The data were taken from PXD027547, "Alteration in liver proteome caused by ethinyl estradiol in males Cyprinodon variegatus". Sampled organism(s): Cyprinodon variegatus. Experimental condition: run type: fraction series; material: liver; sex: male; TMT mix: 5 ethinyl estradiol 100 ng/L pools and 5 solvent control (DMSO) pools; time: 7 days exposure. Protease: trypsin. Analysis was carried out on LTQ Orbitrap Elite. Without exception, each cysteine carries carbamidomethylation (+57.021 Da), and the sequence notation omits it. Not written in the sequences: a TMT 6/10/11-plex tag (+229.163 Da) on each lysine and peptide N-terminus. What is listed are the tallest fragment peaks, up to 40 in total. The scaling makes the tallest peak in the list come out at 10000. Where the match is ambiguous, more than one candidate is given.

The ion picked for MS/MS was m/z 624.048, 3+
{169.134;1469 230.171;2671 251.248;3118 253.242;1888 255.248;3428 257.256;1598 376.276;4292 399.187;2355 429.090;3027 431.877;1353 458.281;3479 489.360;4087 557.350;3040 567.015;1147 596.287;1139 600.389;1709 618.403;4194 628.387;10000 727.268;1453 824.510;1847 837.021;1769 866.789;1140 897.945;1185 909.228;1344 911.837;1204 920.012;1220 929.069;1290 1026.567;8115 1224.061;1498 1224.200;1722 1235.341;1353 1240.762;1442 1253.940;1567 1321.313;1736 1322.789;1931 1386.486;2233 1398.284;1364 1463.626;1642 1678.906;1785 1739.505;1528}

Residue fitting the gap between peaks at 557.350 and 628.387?
Gap 71.037: alanine (A), residue mass 71.037.

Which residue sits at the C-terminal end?
K, lysine.

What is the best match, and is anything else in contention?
{"LDVAPVSDIIEIK": 0.99}

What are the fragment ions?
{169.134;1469 [none] 230.171;2671 [cleaved tag] 251.248;3118 [none] 253.242;1888 [none] 255.248;3428 [none] 257.256;1598 [none] 376.276;4292 [y1] 399.187;2355 [PVSD internal] 429.090;3027 [none] 431.877;1353 [none] 458.281;3479 [b2] 489.360;4087 [y2] 557.350;3040 [b3] 567.015;1147 [none] 596.287;1139 [none] 600.389;1709 [y3-H2O] 618.403;4194 [y3] 628.387;10000 [b4] 727.268;1453 [none] 824.510;1847 [b6] 837.021;1769 [none] 866.789;1140 [none] 897.945;1185 [none] 909.228;1344 [none] 911.837;1204 [none] 920.012;1220 [none] 929.069;1290 [none] 1026.567;8115 [b8] 1224.061;1498 [none] 1224.200;1722 [none] 1235.341;1353 [none] 1240.762;1442 [none] 1253.940;1567 [none] 1321.313;1736 [none] 1322.789;1931 [none] 1386.486;2233 [none] 1398.284;1364 [none] 1463.626;1642 [none] 1678.906;1785 [none] 1739.505;1528 [none]}